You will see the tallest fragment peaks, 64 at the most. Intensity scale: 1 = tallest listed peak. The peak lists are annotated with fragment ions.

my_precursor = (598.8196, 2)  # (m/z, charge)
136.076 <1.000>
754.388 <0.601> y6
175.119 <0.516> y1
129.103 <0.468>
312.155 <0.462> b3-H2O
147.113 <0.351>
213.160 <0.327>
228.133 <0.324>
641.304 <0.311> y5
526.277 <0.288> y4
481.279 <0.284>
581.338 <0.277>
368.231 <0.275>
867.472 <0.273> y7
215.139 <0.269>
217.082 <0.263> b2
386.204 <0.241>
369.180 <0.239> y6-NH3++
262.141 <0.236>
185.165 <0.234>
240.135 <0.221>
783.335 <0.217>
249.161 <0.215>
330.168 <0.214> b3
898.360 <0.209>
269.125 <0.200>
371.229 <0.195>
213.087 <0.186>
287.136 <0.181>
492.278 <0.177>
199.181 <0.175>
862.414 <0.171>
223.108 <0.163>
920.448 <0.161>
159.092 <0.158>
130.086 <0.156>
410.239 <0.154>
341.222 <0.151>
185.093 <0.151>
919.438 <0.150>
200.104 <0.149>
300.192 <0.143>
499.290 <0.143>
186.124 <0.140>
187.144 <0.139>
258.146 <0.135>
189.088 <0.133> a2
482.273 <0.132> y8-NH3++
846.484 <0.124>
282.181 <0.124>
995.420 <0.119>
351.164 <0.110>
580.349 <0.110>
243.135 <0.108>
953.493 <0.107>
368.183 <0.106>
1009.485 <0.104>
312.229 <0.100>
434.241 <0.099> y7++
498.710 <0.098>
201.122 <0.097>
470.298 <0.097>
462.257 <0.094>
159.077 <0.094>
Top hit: DTLIIDHVDR
Reliability: 99%
PTMs: none; Precursor error: +4.1 ppm; Precursor neutral mass: 1195.625 Da

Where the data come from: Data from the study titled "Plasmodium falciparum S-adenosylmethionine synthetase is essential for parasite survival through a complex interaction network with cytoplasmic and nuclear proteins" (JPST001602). Sample details: organism: Plasmodium falciparum; strain: NF54; extract: streptavidin pull-down of biotinylated proteins; method: nanoLC-MS/MS Orbitrap Exploris 480 DDA positive mode. Proteins were subjected to digestion with trypsin. Note that fragmentation was by HCD.